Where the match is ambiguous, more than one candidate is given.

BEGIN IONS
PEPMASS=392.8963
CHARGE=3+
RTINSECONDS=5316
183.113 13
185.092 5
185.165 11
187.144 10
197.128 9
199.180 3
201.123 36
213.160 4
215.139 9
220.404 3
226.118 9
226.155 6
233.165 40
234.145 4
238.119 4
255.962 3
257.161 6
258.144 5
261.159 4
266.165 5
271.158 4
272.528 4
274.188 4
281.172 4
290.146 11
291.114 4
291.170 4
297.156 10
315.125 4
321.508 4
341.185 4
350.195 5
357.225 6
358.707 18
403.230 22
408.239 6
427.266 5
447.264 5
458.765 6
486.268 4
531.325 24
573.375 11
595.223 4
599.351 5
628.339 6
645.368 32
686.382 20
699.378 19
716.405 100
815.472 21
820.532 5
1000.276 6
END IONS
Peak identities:
  290.146 y2 +DR
  403.230 y3 +L
  531.325 y4 +K
  266.165 y4(2+)
  645.368 y5 +N
  716.405 y6 +A
  358.707 y6(2+)
  815.472 y7 +V
  408.239 y7(2+)
  458.765 y8(2+) +T
  261.159 b2 +FL
  257.161 y4-H2O(2+)
  699.378 y6-NH3
  350.195 y6-NH3(2+)
  628.339 b6-H2O
  233.165 a2
  183.113 internal-TV-H2O
  187.144 internal-LT-CO
  197.128 internal-LT-H2O
  201.123 internal-TV
  215.139 internal-LT
  427.266 internal-ANKL
Suggested sequence: FLTVANKLDR, probability 0.99
PTMs: none
Formula: C53H89N15O15
Calculated mass: 1175.6663 Da
Explained intensity: 71%
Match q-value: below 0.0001
Measured neutral mass: 1175.667 Da

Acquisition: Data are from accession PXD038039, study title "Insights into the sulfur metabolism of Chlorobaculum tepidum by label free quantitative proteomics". The sample derives from Chlorobaculum tepidum TLS. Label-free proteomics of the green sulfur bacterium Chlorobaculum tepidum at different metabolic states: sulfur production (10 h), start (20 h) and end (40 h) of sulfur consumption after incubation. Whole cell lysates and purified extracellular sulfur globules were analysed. Conditions of this sample: material: whole cell lysate; time: 20 hours post incubation. Proteins were subjected to digestion with trypsin. Fragmented by HCD.